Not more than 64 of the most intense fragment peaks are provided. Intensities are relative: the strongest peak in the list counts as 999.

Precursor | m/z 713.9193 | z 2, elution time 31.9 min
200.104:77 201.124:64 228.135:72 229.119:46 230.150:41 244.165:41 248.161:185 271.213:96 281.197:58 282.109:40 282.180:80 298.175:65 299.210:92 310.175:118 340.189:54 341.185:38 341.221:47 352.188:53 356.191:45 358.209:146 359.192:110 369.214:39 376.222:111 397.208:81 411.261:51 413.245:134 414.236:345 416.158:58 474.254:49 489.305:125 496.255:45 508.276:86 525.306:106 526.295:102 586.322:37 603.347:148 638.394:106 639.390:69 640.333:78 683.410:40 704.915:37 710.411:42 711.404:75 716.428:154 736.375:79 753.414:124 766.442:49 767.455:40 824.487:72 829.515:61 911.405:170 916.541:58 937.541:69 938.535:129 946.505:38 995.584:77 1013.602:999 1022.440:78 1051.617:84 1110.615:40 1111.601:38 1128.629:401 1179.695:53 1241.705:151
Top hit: [Carbamidomethyl]-KLDPSLLNIQTK 65%; else K[Carbamidomethyl]LDPSLLNIQTK 20%
The fragments leave the site open.
Protein match: Arylphorin (LOC113516268, Q24995)
Residues: 29-40
Peaks accounted for under the best match:
int(SL): 201.124
int(LN): 228.135
int(LD): 229.119
y2-H2O: 230.150
y2: 248.161
a2: 271.213
b2-H2O: 281.197
b2-NH3: 282.180
int(PSL): 298.175
b2: 299.210
int(LLN): 341.221
int(NIQ): 356.191
y3-H2O: 358.209
y3-NH3: 359.192
y3: 376.222
b3-NH3: 397.208
int(PSLL): 411.261
b3: 414.236
y4: 489.305
int(PSLLN): 525.306
y5-NH3: 586.322
y5: 603.347
a6: 683.410
precursor-H2O 2+: 704.915
b6: 711.404
y6: 716.428
b7: 824.487
y7: 829.515
y8: 916.541
b8: 938.535
y9-H2O: 995.584
y9: 1013.602
b9: 1051.617
y10-H2O: 1110.615
y10-NH3: 1111.601
y10: 1128.629
y11: 1241.705

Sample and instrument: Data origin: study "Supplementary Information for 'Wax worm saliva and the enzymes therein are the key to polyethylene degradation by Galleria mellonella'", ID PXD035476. Material from Galleria mellonella was analysed. The study asks whether wax worm (Galleria mellonella larva) saliva and its enzymes oxidize and depolymerize polyethylene. Saliva proteins were profiled by shotgun proteomics, and fractions from size exclusion and ion exchange chromatography were analysed to narrow down candidate oxidases. Experimental condition: material: saliva; time: larva; medium: beeswax. Proteolytic enzyme: trypsin. The data come from Q Exactive HF.